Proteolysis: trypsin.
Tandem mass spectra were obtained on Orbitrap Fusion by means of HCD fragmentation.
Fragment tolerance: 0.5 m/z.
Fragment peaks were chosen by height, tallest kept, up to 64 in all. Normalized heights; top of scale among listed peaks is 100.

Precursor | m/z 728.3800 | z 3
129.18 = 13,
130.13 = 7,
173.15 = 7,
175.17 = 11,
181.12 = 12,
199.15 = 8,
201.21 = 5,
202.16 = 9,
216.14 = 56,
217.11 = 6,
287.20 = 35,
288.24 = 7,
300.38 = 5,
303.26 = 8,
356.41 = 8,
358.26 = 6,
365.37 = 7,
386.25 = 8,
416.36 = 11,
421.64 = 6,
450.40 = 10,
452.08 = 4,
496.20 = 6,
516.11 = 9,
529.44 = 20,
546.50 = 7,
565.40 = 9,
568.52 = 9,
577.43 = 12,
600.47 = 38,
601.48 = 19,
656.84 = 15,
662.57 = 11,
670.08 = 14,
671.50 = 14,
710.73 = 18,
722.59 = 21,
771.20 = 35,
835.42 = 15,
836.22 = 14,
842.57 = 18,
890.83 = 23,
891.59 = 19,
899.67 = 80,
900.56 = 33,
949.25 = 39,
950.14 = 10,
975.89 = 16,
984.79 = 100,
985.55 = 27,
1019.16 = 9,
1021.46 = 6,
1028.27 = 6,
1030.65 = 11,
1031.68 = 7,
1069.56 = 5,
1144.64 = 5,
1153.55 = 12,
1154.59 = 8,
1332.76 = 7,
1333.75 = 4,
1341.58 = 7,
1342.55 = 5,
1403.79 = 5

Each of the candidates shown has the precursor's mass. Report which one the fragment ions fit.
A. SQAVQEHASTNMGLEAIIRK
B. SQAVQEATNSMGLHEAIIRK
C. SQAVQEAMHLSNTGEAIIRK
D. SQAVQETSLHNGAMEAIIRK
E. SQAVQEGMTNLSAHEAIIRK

A
Looking at matched b and y ions, we get 27 for A, 15 for B, 17 for C, 16 for D and 15 for E.

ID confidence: 99%
Ions assigned: 129.18 y1-H2O, 199.15 b2-NH3, 216.14 b2, 287.20 b3, 303.26 y2, 358.26 a4, 365.37 y6++, 386.25 b4, 416.36 y3, 450.40 y8++, 496.20 b5-H2O, 516.11 y9++, 529.44 y4, 568.52 b11-H2O++, 577.43 b11++, 600.47 y5, 601.48 y5 13C, 656.84 y18+++, 662.57 b13-H2O++, 671.50 b13++, 722.59 p-H2O+++, 771.20 y14++, 835.42 y15++, 842.57 y7, 899.67 y8 or y16++, 949.25 y17++, 984.79 y18++, 1019.16 b19++, 1021.46 b10-H2O, 1030.65 y9, 1031.68 y9 13C, 1144.64 y10, 1153.55 b11, 1154.59 b11 13C, 1332.76 y12, 1333.75 y12 13C, 1341.58 b13, 1342.55 b13 13C, 1403.79 y13